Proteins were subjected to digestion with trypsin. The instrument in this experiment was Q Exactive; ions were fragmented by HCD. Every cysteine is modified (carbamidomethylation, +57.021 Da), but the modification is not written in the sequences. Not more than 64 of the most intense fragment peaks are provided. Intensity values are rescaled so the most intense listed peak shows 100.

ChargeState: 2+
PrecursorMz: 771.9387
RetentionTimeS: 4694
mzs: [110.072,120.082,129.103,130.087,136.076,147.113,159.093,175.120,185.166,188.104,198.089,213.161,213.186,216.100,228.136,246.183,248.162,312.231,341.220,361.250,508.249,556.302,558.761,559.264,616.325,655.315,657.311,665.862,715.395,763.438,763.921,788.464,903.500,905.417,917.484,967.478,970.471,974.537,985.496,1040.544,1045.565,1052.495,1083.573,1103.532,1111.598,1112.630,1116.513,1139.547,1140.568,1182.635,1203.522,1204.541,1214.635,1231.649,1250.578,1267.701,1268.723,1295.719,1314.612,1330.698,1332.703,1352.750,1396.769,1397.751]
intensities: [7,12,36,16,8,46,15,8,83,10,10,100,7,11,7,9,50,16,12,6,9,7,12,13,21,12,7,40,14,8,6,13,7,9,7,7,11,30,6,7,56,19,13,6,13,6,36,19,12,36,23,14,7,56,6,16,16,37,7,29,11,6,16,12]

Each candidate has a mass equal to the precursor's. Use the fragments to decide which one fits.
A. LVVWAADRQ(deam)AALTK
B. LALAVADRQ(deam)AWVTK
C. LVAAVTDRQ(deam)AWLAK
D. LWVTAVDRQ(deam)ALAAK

LVVWAADRQ(deam)AALTK, listed as A. Ion types: b and y; matched: 19 for A, 5 for B, 6 for C and 3 for D.

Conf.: almost certain
Peaks accounted for: y1 147.11, y2 248.16, y3 361.25, y7 788.46, y8 903.50, y9 974.54, y10 1045.57, y11 1231.65, y11 2+ 616.33, y12 2+ 665.86, y13 2+ 715.40, b2 213.16, b3 312.23, b9 1040.54, b10 1111.60, b10 2+ 556.30, b11 1182.64, b12 1295.72, b13 1396.77, y1-H2O 129.10, y1-NH3 130.09, y11-NH3 1214.64, a2 185.17, immonium W 159.09